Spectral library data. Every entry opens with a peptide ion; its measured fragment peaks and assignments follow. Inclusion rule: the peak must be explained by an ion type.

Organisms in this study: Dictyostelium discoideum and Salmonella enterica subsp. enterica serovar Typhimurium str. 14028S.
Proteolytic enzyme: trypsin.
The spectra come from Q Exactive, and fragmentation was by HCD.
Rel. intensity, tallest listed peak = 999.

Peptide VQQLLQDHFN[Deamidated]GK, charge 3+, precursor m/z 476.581
101.071 316 immonium Q
110.071 322 immonium H
120.080 895 immonium F
129.102 942 y1-H2O
130.086 530 y1-NH3
147.112 696 y1
186.123 166 y2-H2O
200.138 171 a2
204.133 999 y2
211.107 437 b2-NH3
228.133 605 b2
319.162 438 y3
466.226 339 y4
480.230 246 y8^2
536.770 211 y9^2
591.795 312 y10-H2O^2
592.288 461 y10-NH3^2
603.284 296 y5
718.312 339 y6
829.348 245 y7-NH3
846.361 193 y7
959.455 320 y8
Estimated probability: 99%

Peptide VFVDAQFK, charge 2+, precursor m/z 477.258
101.071 98 immonium Q
120.081 999 immonium F
129.102 322 y1-H2O
130.086 97 y1-NH3
147.113 192 y1
187.071 30 internal DA
200.103 34 internal AQ
215.101 23 internal VD
219.148 783 a2
247.144 217 b2
286.139 32 internal VDA
294.179 203 y2
315.127 35 internal DAQ
414.199 70 internal VDAQ
422.236 32 y3
493.274 204 y4
608.303 262 y5
707.368 499 y6
854.438 161 y7
Estimated probability: 99%

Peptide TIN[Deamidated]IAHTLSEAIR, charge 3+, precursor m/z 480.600
110.071 190 immonium H
175.118 77 y1
181.108 29 internal AH-CO
183.112 22 internal LS-H2O
187.143 999 a2
197.128 21 b2-H2O
201.122 164 internal LS
209.102 86 internal AH
215.138 102 b2
229.117 97 internal IN[Deamidated]
239.112 28 internal HT
271.177 11 y2-NH3
300.155 23 internal N[Deamidated]IA
310.148 21 internal AHT
330.164 11 b3
359.239 50 y3
437.213 50 internal N[Deamidated]IAH
454.749 192 y8-H2O^2
463.754 176 y8^2
488.280 19 y4
490.267 90 y9-H2O^2
499.272 93 y9^2
555.815 28 y10^2
575.312 127 y5
604.321 109 y11-H2O^2
613.328 177 y11^2
651.338 19 b6
669.866 24 y12^2
688.397 151 y6
771.426 29 y7-H2O
789.443 280 y7
908.482 28 y8-H2O
926.501 95 y8
997.538 54 y9
Estimated probability: 99%